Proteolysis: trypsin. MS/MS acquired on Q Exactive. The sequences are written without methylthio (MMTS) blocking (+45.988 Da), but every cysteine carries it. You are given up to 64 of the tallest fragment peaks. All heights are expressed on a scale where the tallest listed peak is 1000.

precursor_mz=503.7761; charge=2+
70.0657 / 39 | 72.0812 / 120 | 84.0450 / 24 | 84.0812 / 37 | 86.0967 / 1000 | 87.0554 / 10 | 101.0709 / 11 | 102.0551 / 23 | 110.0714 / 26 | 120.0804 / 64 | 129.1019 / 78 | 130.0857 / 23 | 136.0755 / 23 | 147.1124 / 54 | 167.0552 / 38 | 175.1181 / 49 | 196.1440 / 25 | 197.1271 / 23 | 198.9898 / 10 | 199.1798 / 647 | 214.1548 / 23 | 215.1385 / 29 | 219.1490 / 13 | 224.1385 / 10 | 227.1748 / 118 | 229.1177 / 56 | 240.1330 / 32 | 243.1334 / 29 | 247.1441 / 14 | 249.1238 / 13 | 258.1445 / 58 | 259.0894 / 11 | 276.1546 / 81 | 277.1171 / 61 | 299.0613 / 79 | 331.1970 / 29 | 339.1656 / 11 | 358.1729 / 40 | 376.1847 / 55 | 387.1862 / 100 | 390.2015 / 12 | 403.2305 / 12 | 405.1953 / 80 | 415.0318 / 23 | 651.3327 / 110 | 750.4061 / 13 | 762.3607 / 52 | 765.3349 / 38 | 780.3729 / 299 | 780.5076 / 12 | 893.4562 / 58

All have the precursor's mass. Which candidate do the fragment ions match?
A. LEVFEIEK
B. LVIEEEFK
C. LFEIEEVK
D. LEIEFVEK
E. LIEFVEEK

E, which is LIEFVEEK. For the b and y ions, the match counts are 4 for A, 2 for B, 3 for C, 5 for D and 7 for E.

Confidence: 0.99
What each peak is: imm. V = 72.0812; imm. E-H2O = 84.0450; imm. K-NH3 = 84.0812; imm. L/I = 86.0967; imm. E = 102.0551; imm. F = 120.0804; y1-H2O = 129.1019; y1-NH3 = 130.0857; y1 = 147.1124; a2 = 199.1798; int IE-CO = 215.1385; int FV-CO = 219.1490; b2 = 227.1748; int VE = 229.1177; int IE = 243.1334; int FV = 247.1441; int EF-CO = 249.1238; y2-H2O = 258.1445; int EE = 259.0894; y2 = 276.1546; int EF = 277.1171; int EFV-H2O = 358.1729; int EFV = 376.1847; y3-H2O = 387.1862; int IEF = 390.2015; y3 = 405.1953; y5 = 651.3327; y6-H2O = 762.3607; y6 = 780.3729; y7 = 893.4562